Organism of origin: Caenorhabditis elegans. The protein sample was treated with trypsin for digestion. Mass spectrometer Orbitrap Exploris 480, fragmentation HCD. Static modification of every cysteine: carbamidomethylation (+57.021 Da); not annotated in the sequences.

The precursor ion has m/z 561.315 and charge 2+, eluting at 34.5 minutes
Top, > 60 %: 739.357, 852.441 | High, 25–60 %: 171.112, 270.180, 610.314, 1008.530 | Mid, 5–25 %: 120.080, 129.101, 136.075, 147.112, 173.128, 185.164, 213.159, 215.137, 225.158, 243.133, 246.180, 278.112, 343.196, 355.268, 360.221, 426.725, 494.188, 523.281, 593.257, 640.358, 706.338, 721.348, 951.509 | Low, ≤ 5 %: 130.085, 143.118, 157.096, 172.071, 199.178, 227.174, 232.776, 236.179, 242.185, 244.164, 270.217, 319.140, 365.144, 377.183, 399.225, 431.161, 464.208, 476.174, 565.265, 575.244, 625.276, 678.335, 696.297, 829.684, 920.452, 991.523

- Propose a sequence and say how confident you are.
  1) LGVIESYNVK - 0.99

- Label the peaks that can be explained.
  129.101: y1-H2O; 130.085: y1-NH3; 136.075: immonium Y; 143.118: a2; 147.112: y1; 157.096: internal-GV; 171.112: b2; 185.164: internal-VI-CO; 213.159: internal-VI; 215.137: internal-IE-CO; 242.185: a3; 243.133: internal-IE; 246.180: y2; 270.180: b3; 278.112: internal-YN; 343.196: y3-NH3; 360.221: y3; 365.144: internal-SYN; 377.183: internal-YNV; 426.725: y7^2+; 464.208: internal-SYNV; 494.188: internal-ESYN; 523.281: y4; 610.314: y5; 721.348: y6-H2O; 739.357: y6; 852.441: y7; 951.509: y8; 1008.530: y9